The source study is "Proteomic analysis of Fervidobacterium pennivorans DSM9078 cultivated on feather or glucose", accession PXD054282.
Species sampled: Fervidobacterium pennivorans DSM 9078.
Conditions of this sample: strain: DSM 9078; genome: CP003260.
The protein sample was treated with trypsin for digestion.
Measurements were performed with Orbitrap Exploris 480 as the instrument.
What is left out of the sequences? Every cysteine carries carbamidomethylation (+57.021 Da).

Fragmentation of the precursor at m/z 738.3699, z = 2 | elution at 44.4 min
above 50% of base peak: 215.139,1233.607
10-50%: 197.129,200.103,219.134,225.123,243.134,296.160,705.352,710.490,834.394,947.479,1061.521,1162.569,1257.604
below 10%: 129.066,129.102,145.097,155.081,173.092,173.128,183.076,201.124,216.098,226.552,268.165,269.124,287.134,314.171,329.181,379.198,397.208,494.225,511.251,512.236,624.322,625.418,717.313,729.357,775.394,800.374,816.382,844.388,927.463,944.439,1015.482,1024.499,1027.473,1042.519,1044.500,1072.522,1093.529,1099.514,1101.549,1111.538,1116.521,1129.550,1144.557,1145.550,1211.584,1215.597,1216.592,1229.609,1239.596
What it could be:
1) EIATNIERDSQTV (confidence 99%)
Modifications: none | Monoisotopic mass: 1474.7264 Da | Precursor mass error: -0.7 ppm | Explained intensity: 77% | Cleavages seen: 9 of 12 | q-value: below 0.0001 | Protein: Methyl-accepting chemotaxis protein (Ferpe_0218, H9UA26) | Residues: 353-365 | Organism: Fervidobacterium pennivorans | Precursor neutral mass: 1474.725 Da | Specificity: one end was not made by the enzyme | Residues the ladder does not order: E1-I2, R8-D9, T12-V13
Ion assignments: y2 +TV 219.134 | y6 705.352 | y7 +E 834.394 | y8 +I 947.479 | y9 +N 1061.521 | y10 +T 1162.569 | y11 +A 1233.607 | b2 +EI 243.134 | b3 +A 314.171 | b9 1042.519 | b10 +S 1129.550 | b11 +Q 1257.604 | y2-H2O 201.124 | y3-H2O 329.181 | y7-H2O 816.382 | y9-NH3 1044.500 | y10-H2O 1144.557 | y10-NH3 1145.550 | y11-H2O 1215.597 | b2-H2O 225.123 | b3-H2O 296.160 | b4-H2O 397.208 | b5-H2O 511.251 | b5-NH3 512.236 | b9-H2O 1024.499 | b10-H2O 1111.538 | b11-H2O 1239.596 | a2 215.139 | a10 1101.549 | a11 1229.609 | AT-CO internal 145.097 | AT-H2O internal 155.081 | AT internal 173.092 | TN internal 216.098 | ATN-H2O internal 269.124 | ATN internal 287.134 | y11-H2O M+1 1216.592